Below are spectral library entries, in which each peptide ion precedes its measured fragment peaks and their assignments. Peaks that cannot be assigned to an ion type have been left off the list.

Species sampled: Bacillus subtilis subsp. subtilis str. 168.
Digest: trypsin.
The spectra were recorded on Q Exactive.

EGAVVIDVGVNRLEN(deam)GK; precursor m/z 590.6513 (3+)
#1 102.055|13 (a1)
#2 129.103|41 (y1-H2O)
#3 130.087|13 (y1-NH3)
#4 147.113|30 (y1)
#5 169.061|11 (b2-H2O)
#6 187.072|22 (b2)
#7 187.108|15 (y2-NH3)
#8 204.135|54 (y2)
#9 240.100|11 (b3-H2O)
#10 258.108|30 (b3)
#11 319.166|16 (y3)
#12 328.186|22 (int VID)
#13 339.166|51 (b4-H2O)
#14 831.433|14 (y7)
#15 987.524|49 (y9)
#16 1086.594|57 (y10)
#17 1201.616|75 (y11)
#18 1314.705|100 (y12)
#19 1413.772|75 (y13)
How sure: 99%